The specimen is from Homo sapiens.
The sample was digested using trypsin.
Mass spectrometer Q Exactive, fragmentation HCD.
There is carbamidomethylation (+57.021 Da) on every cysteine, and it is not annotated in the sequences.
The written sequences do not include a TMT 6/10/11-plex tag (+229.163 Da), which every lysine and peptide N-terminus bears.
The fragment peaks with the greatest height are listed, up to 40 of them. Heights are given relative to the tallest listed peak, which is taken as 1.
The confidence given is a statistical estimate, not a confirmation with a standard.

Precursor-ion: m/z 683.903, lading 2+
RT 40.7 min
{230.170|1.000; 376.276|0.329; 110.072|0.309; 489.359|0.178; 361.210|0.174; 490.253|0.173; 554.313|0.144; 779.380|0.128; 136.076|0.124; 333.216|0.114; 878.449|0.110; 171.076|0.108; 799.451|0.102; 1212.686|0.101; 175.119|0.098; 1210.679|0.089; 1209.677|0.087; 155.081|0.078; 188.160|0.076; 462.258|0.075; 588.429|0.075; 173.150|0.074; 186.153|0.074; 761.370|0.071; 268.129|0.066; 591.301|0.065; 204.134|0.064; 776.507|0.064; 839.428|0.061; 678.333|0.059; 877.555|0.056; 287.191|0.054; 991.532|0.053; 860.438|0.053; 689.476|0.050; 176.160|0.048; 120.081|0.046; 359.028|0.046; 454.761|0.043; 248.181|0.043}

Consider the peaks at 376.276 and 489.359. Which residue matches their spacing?
Delta = 113.083; match: leucine or isoleucine (L/I) (residue mass 113.084).

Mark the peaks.
  376.276 y1 +K
  489.359 y2 +L
  588.429 y3 +V
  689.476 y4 +T
  776.507 y5 +S
  877.555 y6 +T
  361.210 b1 +M
  490.253 b2 +E
  591.301 b3 +T
  678.333 b4 +S
  779.380 b5 +T
  878.449 b6 +V
  991.532 b7 +L
  761.370 b5-H2O
  860.438 b6-H2O
  333.216 a1
  462.258 a2
  230.170 cleaved tag

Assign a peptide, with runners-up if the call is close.
  METSTVLK	99%

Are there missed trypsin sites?
No.

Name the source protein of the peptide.
Collagen alpha-1(XII) chain (COL12A1, Q99715), residues 1435 to 1442.

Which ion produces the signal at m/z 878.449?
The ion at m/z 878.449 is b6, corresponding to the first 6 residues (METSTV), charge 1+.